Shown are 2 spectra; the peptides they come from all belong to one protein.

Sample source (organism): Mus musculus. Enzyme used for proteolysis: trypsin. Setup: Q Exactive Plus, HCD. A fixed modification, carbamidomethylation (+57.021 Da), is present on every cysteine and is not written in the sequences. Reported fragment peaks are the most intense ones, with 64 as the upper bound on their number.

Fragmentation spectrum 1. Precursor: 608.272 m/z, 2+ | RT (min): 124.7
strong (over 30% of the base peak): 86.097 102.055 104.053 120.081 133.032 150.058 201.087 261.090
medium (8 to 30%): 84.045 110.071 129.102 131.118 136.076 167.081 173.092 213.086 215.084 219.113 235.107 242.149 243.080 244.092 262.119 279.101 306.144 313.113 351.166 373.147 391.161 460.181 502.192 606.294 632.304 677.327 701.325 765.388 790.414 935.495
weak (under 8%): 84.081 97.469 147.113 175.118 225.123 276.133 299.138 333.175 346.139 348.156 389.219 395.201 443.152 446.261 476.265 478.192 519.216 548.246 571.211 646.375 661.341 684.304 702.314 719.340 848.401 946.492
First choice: IQFNESFAEM (high)
Assignments:
150.06: y1 +M
279.10: y2 +E
242.15: b2 +IQ
389.22: b3 +F
632.30: b5 +NE
719.34: b6 +S
261.09: y2-H2O
225.12: b2-NH3
701.33: b6-H2O
702.31: b6-NH3
848.40: b7-H2O
173.09: int. AE-CO
201.09: int. AE
219.11: int. FA
235.11: int. SF
244.09: int. NE
262.12: int. FN
276.13: int. QF
306.14: int. SFA
348.16: int. FAE
373.15: int. FNE-H2O
391.16: int. FNE
478.19: int. FNES
519.22: int. QFNE
84.05: E-H2O immonium
86.10: L/I immonium
102.06: E immonium
104.05: M immonium
120.08: F immonium

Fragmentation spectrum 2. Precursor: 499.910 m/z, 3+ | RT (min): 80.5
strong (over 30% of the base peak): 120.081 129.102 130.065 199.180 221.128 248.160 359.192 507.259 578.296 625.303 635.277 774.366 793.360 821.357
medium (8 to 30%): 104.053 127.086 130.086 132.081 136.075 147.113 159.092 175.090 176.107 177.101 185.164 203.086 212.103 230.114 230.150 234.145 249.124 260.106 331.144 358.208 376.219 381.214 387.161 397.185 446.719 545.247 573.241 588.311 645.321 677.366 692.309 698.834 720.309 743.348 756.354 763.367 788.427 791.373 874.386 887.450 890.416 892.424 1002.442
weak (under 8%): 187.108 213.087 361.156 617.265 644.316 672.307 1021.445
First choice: TFDRDWVAMQTK (high)
Assignments:
147.11: y1 +K
248.16: y2 +T
376.22: y3 +Q
507.26: y4 +M
578.30: y5 +A
677.37: y6 +V
625.30: y10++
698.83: y11++ +F
249.12: b2 +TF
635.28: b5 +DRD
821.36: b6 +W
129.10: y1-H2O
130.09: y1-NH3
230.15: y2-H2O
358.21: y3-H2O
359.19: y3-NH3
617.27: b5-H2O
221.13: a2
793.36: a6
175.09: int. AM-CO
203.09: int. AM
212.10: int. QT-H2O
230.11: int. QT
260.11: int. MQ
331.14: int. AMQ
361.16: int. MQT
387.16: int. DRD
573.24: int. DRDW
104.05: M immonium
120.08: F immonium
159.09: W immonium

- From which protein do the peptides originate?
  Cytochrome c oxidase subunit 4 isoform 1, mitochondrial (Cox4i1, P19783).

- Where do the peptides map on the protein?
  IQFNESFAEM (84-93), TFDRDWVAMQTK (132-143).

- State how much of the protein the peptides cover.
  The peptides include 22 of the 169 residues of the protein (13%).